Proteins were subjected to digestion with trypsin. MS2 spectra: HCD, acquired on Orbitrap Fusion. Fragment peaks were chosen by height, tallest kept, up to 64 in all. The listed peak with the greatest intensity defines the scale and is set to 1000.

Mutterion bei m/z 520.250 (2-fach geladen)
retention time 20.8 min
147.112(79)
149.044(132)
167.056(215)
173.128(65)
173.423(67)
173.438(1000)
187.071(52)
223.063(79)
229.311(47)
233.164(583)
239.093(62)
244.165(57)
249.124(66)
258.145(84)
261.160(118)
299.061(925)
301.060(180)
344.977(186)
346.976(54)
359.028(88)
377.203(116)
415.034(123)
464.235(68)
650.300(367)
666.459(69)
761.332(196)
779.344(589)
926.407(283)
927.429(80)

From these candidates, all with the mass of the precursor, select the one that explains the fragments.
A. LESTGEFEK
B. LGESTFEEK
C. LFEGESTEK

LFEGESTEK, listed as C. Ion matches (b and y): 2 for A, 2 for B and 7 for C.

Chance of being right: 0.99
Peak labels:
y1	147.112
int(EG)	187.071
a2	233.164
y2-H2O	258.145
b2	261.160
y3	377.203
y4	464.235
y6	650.300
y7-H2O	761.332
y7	779.344
y8	926.407